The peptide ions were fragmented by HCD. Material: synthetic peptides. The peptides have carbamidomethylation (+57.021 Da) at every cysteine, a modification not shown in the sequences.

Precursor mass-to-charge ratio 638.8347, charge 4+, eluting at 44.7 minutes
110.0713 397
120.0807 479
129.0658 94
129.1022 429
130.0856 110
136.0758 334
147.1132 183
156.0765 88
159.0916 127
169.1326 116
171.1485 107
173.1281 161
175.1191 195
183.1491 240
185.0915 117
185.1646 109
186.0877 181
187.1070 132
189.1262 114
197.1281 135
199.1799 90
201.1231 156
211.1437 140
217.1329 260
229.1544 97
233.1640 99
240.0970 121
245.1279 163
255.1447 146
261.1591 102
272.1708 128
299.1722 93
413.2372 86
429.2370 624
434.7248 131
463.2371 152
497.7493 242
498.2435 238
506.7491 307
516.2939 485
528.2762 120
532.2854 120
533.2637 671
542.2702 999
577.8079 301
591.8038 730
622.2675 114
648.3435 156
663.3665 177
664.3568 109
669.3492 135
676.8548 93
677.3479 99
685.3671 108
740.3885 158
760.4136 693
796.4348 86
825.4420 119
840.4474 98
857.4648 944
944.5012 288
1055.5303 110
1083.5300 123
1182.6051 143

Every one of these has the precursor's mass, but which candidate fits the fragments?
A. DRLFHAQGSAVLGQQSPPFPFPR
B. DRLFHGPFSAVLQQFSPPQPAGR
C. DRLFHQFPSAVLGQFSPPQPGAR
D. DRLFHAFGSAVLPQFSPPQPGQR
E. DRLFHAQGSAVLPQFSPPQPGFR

DRLFHAQGSAVLGQQSPPFPFPR, candidate A. Matched ions (b and y): 20 for A, 3 for B, 3 for C, 4 for D and 12 for E.

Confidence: very strong
Assigned peaks: {"immonium H": 110.0713, "immonium F": 120.0807, "y1": 175.1191, "internal SP": 185.0915, "internal QG": 186.0877, "internal PF-CO": 217.1329, "internal LF-CO": 233.1640, "internal PF": 245.1279, "y2-NH3": 255.1447, "internal LF": 261.1591, "y2": 272.1708, "internal LGQ": 299.1722, "y7^2+": 429.2370, "b7^2+": 434.7248, "b8^2+": 463.2371, "b9-H2O^2+": 497.7493, "b9-NH3^2+": 498.2435, "b9^2+": 506.7491, "y4": 516.2939, "y9-NH3^2+": 528.2762, "b4": 532.2854, "b10-H2O^2+": 533.2637, "b10^2+": 542.2702, "b11^2+": 591.8038, "b12^2+": 648.3435, "y5": 663.3665, "b5": 669.3492, "b13^2+": 676.8548, "y12-NH3^2+": 677.3479, "b6": 740.3885, "y6": 760.4136, "y7-NH3": 840.4474, "y7": 857.4648, "y8": 944.5012, "y9-NH3": 1055.5303, "b10": 1083.5300, "b11": 1182.6051}